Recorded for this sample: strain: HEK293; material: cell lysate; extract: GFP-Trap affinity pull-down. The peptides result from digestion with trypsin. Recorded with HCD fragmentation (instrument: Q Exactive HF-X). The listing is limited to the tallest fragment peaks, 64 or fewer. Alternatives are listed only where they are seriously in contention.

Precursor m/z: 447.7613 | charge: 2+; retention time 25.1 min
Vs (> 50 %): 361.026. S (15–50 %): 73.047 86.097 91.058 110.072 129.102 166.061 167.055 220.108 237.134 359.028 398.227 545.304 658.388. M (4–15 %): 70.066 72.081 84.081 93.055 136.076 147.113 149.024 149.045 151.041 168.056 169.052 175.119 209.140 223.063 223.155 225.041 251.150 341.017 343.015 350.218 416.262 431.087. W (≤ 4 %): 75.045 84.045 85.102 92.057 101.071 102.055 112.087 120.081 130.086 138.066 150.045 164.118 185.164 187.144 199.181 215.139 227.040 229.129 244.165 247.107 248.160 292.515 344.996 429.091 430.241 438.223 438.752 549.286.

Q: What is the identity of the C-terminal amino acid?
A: R, that is, arginine.

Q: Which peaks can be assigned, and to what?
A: 658.388 (y6), 237.134 (b2), 398.227 (y7^2+), 86.097 (immonium L/I), 110.072 (immonium H), 545.304 (y5), 209.140 (a2), 72.081 (immonium V), 175.119 (y1), 416.262 (y4), 350.218 (b3), 84.045 (immonium E-H2O), 438.752 (parent-H2O^2+), 102.055 (immonium E), 112.087 (immonium R-NH3), 229.129 (y2-NH3)

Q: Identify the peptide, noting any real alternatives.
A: VHLEAVAR
Confidence: high, 99%

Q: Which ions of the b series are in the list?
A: b2 and b3.

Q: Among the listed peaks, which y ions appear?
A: y1, y4, y5, y6 and y7.

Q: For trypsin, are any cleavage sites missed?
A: The peptide contains none.